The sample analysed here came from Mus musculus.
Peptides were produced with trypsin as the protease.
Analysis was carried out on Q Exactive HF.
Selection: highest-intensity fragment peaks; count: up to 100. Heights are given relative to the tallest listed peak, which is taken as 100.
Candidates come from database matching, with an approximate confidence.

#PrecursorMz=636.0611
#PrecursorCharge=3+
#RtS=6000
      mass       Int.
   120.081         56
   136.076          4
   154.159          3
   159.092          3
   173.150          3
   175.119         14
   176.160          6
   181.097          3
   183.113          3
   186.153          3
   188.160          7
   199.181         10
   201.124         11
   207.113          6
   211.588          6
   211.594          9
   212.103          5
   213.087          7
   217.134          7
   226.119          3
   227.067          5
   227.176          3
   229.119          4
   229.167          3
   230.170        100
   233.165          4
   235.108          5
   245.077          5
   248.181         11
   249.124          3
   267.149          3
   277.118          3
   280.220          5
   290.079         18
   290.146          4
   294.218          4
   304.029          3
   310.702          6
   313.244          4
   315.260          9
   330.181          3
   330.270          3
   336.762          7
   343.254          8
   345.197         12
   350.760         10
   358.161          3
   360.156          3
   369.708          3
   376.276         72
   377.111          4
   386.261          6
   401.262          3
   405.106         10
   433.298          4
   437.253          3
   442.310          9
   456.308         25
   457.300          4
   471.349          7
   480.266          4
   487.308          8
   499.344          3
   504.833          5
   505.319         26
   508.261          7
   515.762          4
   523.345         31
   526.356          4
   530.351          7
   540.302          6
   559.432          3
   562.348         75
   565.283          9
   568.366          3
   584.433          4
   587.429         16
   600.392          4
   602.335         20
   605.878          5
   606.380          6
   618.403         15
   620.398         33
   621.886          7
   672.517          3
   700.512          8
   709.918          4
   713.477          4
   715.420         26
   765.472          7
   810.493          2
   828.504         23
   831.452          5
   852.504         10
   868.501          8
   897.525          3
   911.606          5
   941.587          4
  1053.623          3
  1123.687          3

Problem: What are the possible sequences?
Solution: {"ILK[TMT6plex]EDILSFLEK[TMT6plex]": "high"}

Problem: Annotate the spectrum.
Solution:
mz,ion
376.28,y1
505.32,y2
618.40,y3
765.47,y4
852.50,y5
227.18,b2
584.43,b3
713.48,b4
828.50,b5
941.59,b6
487.31,y2-H2O
600.39,y3-H2O
810.49,b5-H2O
1123.69,b8-H2O
562.35,b8-H2O++
199.18,a2
358.16,int EDI
602.34,int K[TMT6plex]ED
715.42,int LK[TMT6plex]ED
120.08,F immonium
230.17,whole tag

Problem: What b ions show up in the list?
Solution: b2, b3, b4, b5 and b6.

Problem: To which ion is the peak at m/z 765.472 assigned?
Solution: The peak at m/z 765.472 belongs to y4, i.e. the last 4 residues (FLEK), charge 1+.

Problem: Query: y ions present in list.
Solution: y1, y2, y3, y4 and y5.

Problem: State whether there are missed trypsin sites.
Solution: 1 missed, following K3.